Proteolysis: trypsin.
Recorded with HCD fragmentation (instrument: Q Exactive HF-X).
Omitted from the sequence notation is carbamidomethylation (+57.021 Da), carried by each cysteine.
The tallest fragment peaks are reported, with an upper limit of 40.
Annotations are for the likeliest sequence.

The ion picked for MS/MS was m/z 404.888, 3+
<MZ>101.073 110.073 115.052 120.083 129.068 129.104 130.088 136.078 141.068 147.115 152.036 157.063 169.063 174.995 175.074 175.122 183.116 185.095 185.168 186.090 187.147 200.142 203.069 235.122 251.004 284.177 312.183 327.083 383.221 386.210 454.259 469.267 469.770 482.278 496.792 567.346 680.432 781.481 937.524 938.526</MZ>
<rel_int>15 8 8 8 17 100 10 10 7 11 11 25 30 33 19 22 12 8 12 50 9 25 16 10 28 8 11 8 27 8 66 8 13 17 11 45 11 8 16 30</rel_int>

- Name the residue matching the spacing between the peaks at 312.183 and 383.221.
  The interval measures 71.038 and matches alanine (A), residue mass 71.037.

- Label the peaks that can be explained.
  175.122 (y1 +R); 312.183 (y2 +H); 383.221 (y3 +A); 454.259 (y4 +A); 567.346 (y5 +I); 284.177 (y5²⁺); 680.432 (y6 +I); 781.481 (y7 +T); 203.069 (b2 +SD); 496.792 (y9-H2O²⁺); 175.074 (a2); 101.073 (imm Q); 110.073 (imm H)

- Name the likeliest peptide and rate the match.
  SDQTTIIAAHR
Probability correct: 0.99

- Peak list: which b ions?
  b2.

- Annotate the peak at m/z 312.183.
  The signal at m/z 312.183 is annotated y2: the last 2 residues (HR), charge 1+.

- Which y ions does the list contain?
  y1, y2, y3, y4, y5, y6 and y7.